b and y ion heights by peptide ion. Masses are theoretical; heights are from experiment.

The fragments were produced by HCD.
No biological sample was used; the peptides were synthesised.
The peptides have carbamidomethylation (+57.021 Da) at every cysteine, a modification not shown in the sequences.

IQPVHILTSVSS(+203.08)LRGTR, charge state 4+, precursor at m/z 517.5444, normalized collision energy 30
  175.119; 2 "y1"
  242.150; 33 "b2"
  288.169; 2 "b5++"
  360.200; 2 "y8+++"
  543.969; 83 "y13+++"
  575.330; 7 "b5"
  576.992; 12 "y14+++"
  578.996; 10 "b14+++"
  609.343; 81 "y15+++"
  633.836; 60 "y10++"
  690.378; 100 "y11++"
  746.920; 64 "y12++"
  815.450; 38 "y13++"
  864.984; 6 "y14++"
  867.991; 13 "b14++"
  892.485; 2 "y6"

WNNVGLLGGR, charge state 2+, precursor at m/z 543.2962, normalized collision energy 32
  175.119; 4 "y1"
  232.140; 2 "y2"
  289.162; 17 "y3"
  301.130; 27 "b2"
  402.246; 19 "y4"
  415.172; 13 "b3"
  514.241; 2 "b4"
  515.330; 10 "y5"
  572.352; 100 "y6"
  671.420; 27 "y7"
  785.463; 52 "y8"
  899.506; 31 "y9"
  911.473; 2 "b9"

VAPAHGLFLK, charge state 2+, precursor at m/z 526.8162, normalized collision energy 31
  147.113; 12 "y1"
  171.113; 10 "b2"
  260.197; 4 "y2"
  268.166; 2 "b3"
  357.719; 24 "y6++"
  393.237; 7 "y7++"
  407.265; 3 "y3"
  441.763; 100 "y8++"
  476.262; 6 "b5"
  477.282; 21 "y9++"
  520.349; 2 "y4"
  577.371; 14 "y5"
  714.430; 19 "y6"
  785.467; 11 "y7"
  793.436; 3 "b8"
  882.520; 30 "y8"
  906.520; 1 "b9"

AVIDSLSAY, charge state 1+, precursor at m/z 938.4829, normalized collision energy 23
  171.113; 7 "b2"
  182.081; 2 "y1"
  253.118; 3 "y2"
  284.197; 9 "b3"
  340.150; 10 "y3"
  399.224; 25 "b4"
  453.234; 11 "y4"
  486.256; 94 "b5"
  540.266; 16 "y5"
  599.340; 100 "b6"
  655.293; 13 "y6"
  686.372; 72 "b7"
  757.409; 59 "b8"
  768.377; 14 "y7"

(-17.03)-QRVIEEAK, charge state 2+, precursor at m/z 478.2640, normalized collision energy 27
  147.113; 31 "y1"
  218.150; 76 "y2"
  268.140; 8 "b2"
  347.193; 8 "y3"
  367.209; 1 "b3"
  369.693; 2 "b6++"
  476.235; 6 "y4"
  480.293; 8 "b4"
  589.319; 3 "y5"
  609.336; 21 "b5"
  688.388; 8 "y6"
  738.378; 100 "b6"
  809.415; 45 "b7"